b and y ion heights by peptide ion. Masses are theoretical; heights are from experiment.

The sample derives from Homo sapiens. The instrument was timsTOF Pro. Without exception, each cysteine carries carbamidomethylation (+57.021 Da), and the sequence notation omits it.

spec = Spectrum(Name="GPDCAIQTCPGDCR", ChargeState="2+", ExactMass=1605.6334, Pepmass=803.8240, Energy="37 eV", masses=[335.150, 430.139, 450.177, 501.176, 604.251, 614.260, 742.319, 764.281, 843.367, 865.329, 993.388, 1003.397, 1106.472, 1177.509, 1337.540, 1452.566], heights=[73, 62, 95, 70, 100, 65, 35, 46, 49, 88, 43, 15, 79, 51, 45, 42], ion=["y2", "b4", "y3", "b5", "y5", "b6", "b7", "y6", "b8", "y7", "y8", "b9", "y9", "y10", "y11", "y12"])

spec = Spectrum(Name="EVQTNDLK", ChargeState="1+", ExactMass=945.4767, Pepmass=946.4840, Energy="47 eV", masses=[489.267, 590.314, 687.294, 718.373, 800.378, 817.441], heights=[100, 84, 30, 41, 52, 72], ion=["y4", "y5", "b6", "y6", "b7", "y7"])

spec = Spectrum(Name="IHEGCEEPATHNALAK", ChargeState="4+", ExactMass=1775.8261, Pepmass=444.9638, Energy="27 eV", masses=[251.150, 327.190, 331.234, 377.714, 380.193, 402.271, 413.233, 437.214, 461.759, 516.314, 526.280, 597.245, 653.373, 726.288, 754.421, 825.458, 855.330, 922.510], heights=[57, 44, 41, 29, 43, 33, 31, 20, 56, 93, 27, 100, 36, 35, 58, 68, 17, 15], ion=["b2", "y6 2+", "y3", "y7 2+", "b3", "y4", "y8 2+", "b4", "y9 2+", "y5", "y10 2+", "b5", "y6", "b6", "y7", "y8", "b7", "y9"])

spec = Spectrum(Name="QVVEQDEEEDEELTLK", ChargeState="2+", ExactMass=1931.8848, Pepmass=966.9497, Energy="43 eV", masses=[361.245, 456.245, 732.414, 828.373, 847.441, 976.483, 1105.526, 1201.485, 1349.595, 1606.697], heights=[73, 62, 46, 44, 79, 100, 64, 37, 15, 47], ion=["y3", "b4", "y6", "b7", "y7", "y8", "y9", "b10", "y11", "y13"])

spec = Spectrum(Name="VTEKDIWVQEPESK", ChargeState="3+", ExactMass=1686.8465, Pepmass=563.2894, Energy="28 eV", masses=[363.187, 460.240, 486.263, 550.293, 573.288, 589.283, 686.372, 717.341, 744.372, 794.896, 816.410, 872.451, 971.520, 1002.489, 1230.600], heights=[57, 65, 31, 53, 100, 68, 54, 37, 34, 57, 15, 33, 16, 42, 4], ion=["y3", "y4", "b8 2+", "b9 2+", "b5", "y5", "b6", "y6", "y12 2+", "y13 2+", "y7", "b7", "b8", "y8", "y10"])

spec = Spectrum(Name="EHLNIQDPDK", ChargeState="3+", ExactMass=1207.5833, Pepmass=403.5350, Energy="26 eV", masses=[359.193, 368.193, 380.193, 494.236, 602.278, 715.362], heights=[39, 21, 100, 45, 45, 41], ion=["y3", "b6 2+", "b3", "b4", "y5", "y6"])

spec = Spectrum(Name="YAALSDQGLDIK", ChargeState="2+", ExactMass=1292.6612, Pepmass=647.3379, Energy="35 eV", masses=[235.108, 260.197, 306.145, 375.224, 488.308, 545.329, 673.388, 788.415, 806.368, 875.447, 988.531, 1059.568, 1130.605], heights=[27, 9, 7, 16, 12, 13, 21, 11, 8, 100, 9, 31, 26], ion=["b2", "y2", "b3", "y3", "y4", "y5", "y6", "y7", "b8", "y8", "y9", "y10", "y11"])

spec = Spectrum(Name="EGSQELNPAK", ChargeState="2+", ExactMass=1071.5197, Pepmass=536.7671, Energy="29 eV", masses=[218.150, 274.103, 315.203, 402.162, 429.246, 531.205, 542.330, 644.289, 671.372, 758.332, 799.431, 886.463, 926.421, 943.484], heights=[52, 15, 100, 30, 94, 16, 81, 18, 61, 15, 38, 17, 11, 32], ion=["y2", "b3", "y3", "b4", "y4", "b5", "y5", "b6", "y6", "b7", "y7", "y8", "b9", "y9"])

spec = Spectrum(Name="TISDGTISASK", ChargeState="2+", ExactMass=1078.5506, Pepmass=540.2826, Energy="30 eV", masses=[234.145, 305.182, 392.214, 474.219, 505.298, 606.346, 663.367, 688.351, 778.394, 865.426, 978.510], heights=[72, 47, 36, 12, 61, 55, 89, 68, 47, 100, 41], ion=["y2", "y3", "y4", "b5", "y5", "y6", "y7", "b7", "y8", "y9", "y10"])